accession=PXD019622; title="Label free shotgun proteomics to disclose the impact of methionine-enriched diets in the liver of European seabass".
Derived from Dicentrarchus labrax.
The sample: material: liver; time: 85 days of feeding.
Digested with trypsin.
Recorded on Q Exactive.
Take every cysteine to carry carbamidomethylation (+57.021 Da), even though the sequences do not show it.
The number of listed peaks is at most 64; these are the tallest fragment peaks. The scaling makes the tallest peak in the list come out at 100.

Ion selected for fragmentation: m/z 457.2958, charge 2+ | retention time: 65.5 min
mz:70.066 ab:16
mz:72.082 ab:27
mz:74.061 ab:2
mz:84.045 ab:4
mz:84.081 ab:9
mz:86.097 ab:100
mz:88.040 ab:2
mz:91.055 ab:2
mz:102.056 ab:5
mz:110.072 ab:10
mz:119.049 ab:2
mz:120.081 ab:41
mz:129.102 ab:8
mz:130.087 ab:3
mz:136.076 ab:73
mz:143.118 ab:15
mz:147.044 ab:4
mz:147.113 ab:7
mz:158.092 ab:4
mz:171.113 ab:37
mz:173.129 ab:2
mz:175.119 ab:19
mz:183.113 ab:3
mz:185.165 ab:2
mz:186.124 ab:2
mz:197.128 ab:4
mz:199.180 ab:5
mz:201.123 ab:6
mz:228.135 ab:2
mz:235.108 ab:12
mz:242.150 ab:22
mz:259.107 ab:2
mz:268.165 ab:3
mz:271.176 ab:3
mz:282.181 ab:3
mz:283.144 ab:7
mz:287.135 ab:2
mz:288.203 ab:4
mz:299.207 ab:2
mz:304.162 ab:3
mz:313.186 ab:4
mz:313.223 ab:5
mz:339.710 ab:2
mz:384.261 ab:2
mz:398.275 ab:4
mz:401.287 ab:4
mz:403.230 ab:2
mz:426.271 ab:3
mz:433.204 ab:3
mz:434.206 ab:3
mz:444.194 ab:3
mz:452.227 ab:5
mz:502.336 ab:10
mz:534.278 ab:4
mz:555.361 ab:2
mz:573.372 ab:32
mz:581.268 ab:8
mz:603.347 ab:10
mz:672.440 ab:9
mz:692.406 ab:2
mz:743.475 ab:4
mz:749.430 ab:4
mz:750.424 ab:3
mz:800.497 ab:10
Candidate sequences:
1. LGAVATLIR | 0.99
Formula: C41H76N12O11
Monoisotopic mass: 912.5757 Da
Mass error: +1.5 ppm
Matched intensity: 50%
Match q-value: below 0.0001
Protein: Carboxypeptidase Q (LOC127367036, A0A8P4KGH4)
Location: 214-222
Species: Dicentrarchus labrax
Neutral mass: 912.577 Da
Ion assignments:
72.082 immonium V
74.061 immonium T
86.097 immonium L/I
143.118 a2
158.092 y1-NH3
171.113 b2
175.119 y1
228.135 internal-GAV
242.150 b3
271.176 y2-NH3
288.203 y2
384.261 y3-NH3
401.287 y3
502.336 y4
555.361 y5-H2O
573.372 y5
672.440 y6
743.475 y7
800.497 y8